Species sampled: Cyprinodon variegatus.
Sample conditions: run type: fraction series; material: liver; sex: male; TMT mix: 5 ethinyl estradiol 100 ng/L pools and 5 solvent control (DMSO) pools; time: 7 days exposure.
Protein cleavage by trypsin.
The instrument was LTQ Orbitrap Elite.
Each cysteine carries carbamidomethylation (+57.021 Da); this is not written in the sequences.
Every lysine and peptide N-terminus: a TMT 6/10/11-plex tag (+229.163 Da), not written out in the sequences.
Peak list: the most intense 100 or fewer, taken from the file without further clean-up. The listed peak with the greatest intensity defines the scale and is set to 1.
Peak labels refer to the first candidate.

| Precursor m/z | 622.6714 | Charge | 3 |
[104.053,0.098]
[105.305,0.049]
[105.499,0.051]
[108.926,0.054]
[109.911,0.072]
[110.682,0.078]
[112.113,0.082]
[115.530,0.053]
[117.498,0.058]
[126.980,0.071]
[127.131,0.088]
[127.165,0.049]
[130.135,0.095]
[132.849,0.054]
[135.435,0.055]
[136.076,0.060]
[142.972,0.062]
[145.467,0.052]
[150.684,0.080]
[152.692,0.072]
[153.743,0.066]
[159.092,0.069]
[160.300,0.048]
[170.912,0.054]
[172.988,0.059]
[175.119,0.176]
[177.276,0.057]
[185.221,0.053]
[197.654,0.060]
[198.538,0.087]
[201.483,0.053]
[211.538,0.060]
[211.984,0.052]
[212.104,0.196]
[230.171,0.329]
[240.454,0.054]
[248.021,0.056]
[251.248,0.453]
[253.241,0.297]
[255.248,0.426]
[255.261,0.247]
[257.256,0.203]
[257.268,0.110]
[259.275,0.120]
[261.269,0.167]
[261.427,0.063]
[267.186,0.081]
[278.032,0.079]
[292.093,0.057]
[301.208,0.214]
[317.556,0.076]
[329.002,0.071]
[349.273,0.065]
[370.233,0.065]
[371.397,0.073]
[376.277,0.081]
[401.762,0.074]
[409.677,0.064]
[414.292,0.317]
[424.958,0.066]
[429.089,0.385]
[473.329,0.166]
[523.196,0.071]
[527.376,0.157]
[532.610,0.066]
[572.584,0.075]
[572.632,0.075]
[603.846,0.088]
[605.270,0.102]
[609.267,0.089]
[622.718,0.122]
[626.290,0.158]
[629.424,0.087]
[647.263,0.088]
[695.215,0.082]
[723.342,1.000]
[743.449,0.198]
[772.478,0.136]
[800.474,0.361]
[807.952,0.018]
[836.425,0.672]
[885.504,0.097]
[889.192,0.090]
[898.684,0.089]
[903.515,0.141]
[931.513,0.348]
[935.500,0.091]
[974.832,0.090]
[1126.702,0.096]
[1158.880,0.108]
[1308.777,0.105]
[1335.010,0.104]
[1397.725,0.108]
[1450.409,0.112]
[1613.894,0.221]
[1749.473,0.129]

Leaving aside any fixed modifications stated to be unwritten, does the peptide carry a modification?
Yes. Modification list: deamidation on N5.

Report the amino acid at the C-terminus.
R, arginine.

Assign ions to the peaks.
175.119 (y1+ +R); 626.290 (y5+); 723.342 (y6+ +P); 836.425 (y7+ +I); 935.500 (y8+ +V); 301.208 (b1+ +A); 414.292 (b2+ +I); 527.376 (b3+ +I); 743.449 (b5+ +TN(+0.98)); 800.474 (b6+ +G); 931.513 (b7+ +M); 609.267 (y5-NH3+); 772.478 (a6+); 903.515 (a7+); 104.053 (immonium M); 136.076 (immonium Y); 230.171 (intact tag); 127.131 (reporter ion); 130.135 (reporter ion)

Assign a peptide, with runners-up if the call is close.
- AIITN(+0.98)GMVIPNYSSR (confidence 98%)

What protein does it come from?
Urocanate hydratase (A0A3Q2CGQ3), residues 174 to 188.

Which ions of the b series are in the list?
b1, b2, b3, b5, b6 and b7.

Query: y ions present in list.
y1, y5, y6, y7 and y8.